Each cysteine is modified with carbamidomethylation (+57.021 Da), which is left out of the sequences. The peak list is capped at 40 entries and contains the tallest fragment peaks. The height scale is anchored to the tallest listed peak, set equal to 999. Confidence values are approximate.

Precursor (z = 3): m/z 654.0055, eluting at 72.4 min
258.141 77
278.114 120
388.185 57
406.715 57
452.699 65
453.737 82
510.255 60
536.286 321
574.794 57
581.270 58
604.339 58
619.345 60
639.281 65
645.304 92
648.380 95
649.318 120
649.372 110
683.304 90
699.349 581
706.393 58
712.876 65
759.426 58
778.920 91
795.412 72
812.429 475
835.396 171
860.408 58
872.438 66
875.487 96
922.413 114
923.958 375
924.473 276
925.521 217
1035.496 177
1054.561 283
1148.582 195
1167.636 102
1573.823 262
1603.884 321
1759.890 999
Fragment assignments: 1759.890 is y14, 699.349 is y5, 812.429 is y6, 923.958 is y15 2+, 536.286 is y4, 1054.561 is y8, 1573.823 is y12, 925.521 is y7, 1148.582 is b10, 1035.496 is b9, 278.114 is int(YN), 1167.636 is y9, 648.380 is y10 2+, 453.737 is b8 2+, 258.141 is b3, 795.412 is y6-NH3, 712.876 is b12 2+, 388.185 is b7-H2O 2+, 406.715 is y6 2+, 574.794 is b10 2+
Match: LSGEYDKIELIYNQFK
Probability correct: 99%
Share of listed intensity explained: 69%
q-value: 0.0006
Organism: Flavobacterium johnsoniae
Residues the ladder does not order: Y5-D6, N13-K16

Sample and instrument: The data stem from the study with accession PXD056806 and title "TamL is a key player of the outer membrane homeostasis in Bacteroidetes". Organism: Flavobacterium johnsoniae. Conditions of this sample: medium: CYE medium. Enzyme used for proteolysis: trypsin. Recorded on timsTOF Pro.